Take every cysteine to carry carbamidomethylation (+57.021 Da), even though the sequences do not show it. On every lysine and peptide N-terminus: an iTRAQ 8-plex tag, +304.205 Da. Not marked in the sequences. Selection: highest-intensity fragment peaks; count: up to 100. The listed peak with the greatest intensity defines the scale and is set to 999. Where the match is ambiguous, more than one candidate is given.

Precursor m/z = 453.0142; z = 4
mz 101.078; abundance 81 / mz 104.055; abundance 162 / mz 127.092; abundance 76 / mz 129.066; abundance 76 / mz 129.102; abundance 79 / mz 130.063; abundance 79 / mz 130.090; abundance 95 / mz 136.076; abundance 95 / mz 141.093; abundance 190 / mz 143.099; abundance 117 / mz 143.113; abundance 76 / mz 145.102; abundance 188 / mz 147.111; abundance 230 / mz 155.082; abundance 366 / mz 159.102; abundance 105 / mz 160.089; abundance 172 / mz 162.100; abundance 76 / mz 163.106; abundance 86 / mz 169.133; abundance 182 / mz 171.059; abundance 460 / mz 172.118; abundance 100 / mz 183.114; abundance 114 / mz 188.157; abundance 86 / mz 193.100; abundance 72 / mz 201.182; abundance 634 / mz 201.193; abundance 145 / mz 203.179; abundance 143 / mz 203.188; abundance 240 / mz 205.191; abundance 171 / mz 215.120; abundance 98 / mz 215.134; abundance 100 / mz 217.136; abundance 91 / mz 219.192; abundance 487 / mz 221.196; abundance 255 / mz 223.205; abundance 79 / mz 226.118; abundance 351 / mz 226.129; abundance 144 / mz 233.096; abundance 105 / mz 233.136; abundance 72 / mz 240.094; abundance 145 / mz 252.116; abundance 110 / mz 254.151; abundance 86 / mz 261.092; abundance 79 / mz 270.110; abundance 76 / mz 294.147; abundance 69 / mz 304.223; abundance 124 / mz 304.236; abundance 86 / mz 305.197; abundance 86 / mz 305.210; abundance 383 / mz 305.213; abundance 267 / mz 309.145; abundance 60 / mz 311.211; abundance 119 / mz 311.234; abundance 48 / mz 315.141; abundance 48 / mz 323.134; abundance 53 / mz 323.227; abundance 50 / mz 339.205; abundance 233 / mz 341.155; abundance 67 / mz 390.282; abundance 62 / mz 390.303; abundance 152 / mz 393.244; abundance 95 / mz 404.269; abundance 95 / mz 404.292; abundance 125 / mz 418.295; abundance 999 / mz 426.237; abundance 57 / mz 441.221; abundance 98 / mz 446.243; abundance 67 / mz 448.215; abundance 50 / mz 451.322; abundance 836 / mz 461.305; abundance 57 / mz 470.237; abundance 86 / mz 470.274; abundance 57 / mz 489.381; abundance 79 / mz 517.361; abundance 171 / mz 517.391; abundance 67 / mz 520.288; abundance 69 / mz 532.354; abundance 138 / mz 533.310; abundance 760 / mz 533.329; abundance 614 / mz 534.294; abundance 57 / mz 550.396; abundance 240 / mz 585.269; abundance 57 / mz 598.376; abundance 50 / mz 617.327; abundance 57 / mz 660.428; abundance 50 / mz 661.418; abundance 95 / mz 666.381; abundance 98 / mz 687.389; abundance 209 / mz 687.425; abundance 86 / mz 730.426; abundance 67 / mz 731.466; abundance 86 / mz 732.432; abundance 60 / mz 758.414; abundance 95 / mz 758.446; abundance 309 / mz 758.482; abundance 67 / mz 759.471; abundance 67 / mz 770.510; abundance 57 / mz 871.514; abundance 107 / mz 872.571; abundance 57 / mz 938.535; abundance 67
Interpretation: LDPGAIMEQVK
How sure: 0.99
PTMs: only the fixed ones | Molecular formula: C66[13C]14H137N19[15N]2O23S | Calculated monoisotopic mass: 1808.0327 Da | Precursor mass error: -2.8 ppm | Matched intensity: 28% | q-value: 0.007 | Protein match: Mitochondrial import inner membrane translocase subunit Tim13 (Timm13, P62075) | Residues: 17-27 | Taxon: Mus musculus | Neutral mass: 1808.028 Da | Stretches of unproven order: P3-G4, M7-Q9
Peak assignments:
immonium M 104.055
DPG internal 270.110
whole tag 305.213
PGAI internal 339.205
a1 390.303
b1 418.295
y1 451.322
b2 533.329
y2 550.396
y3-NH3 661.418
b4 687.389
b5 758.446
b6 871.514
y5 938.535

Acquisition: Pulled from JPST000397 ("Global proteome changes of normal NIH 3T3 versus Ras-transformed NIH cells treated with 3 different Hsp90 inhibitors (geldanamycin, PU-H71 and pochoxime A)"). The material is from Mus musculus. Conditions of this sample: material: cultured fibroblast cells; time: 24 h treatment; medium: DMEM with 10% fetal bovine serum; mixed in run: normal NIH-3T3 and Ras-transformed NIH-3T3 cells treated with vehicle (DMSO), geldanamycin, PU-H71 or pochoxime A. The proteins were cleaved with trypsin. MS/MS acquired on TripleTOF 5600.